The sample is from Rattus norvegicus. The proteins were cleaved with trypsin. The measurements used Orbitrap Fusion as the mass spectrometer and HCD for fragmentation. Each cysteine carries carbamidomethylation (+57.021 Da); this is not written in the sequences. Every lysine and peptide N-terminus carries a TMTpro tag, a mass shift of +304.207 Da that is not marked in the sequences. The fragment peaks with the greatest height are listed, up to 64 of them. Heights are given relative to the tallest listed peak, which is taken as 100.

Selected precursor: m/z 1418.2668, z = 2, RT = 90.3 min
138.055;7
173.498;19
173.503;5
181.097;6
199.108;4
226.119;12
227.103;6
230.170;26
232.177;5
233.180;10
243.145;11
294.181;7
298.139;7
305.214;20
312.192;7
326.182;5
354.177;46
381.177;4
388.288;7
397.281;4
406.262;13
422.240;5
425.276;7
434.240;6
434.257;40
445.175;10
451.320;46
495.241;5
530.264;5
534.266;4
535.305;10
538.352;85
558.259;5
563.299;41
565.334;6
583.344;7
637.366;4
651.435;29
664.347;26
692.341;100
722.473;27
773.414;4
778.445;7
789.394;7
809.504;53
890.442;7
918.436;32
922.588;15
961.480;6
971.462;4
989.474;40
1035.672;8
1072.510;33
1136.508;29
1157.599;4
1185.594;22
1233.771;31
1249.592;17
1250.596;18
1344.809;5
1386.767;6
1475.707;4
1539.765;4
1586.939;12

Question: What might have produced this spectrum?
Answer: EEEPEAM[+15.9949]LPGAQPTLISAISK (confident, 99%)

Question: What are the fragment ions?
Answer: 181.097 is internal PT-H2O; 199.108 is internal PT; 226.119 is internal QP; 227.103 is internal EP; 294.181 is internal PTL-H2O; 298.139 is internal PEA; 305.214 is intact tag; 312.192 is internal PTL; 354.177 is internal PGAQ; 406.262 is a1; 425.276 is internal PTLI; 434.257 is b1; 445.175 is internal PEAM[+15.9949]; 451.320 is y1; 535.305 is a2; 538.352 is y2; 558.259 is internal PEAM[+15.9949]L; 563.299 is b2; 583.344 is internal PTLISA; 651.435 is y3; 664.347 is a3; 692.341 is b3; 722.473 is y4; 789.394 is b4; 809.504 is y5; 890.442 is a5; 918.436 is b5; 922.588 is y6; 961.480 is a6; 971.462 is b6-H2O; 989.474 is b6; 1035.672 is y7; 1072.510 is b7-CH4SO; 1136.508 is b7; 1185.594 is b8-CH4SO; 1233.771 is y9; 1249.592 is b8; 1250.596 is b8 M+1; 1344.809 is y10-NH3; 1586.939 is y13

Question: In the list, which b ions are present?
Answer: b1, b2, b3, b4, b5, b6, b7 and b8.

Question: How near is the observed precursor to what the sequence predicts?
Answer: The theoretical m/z is 1418.2689, which gives an error of -1.5 ppm.

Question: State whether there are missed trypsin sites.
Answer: None were missed.

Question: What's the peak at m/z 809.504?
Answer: The peak at m/z 809.504 comes from y5, that is, the last 5 residues (SAISK), charge 1+.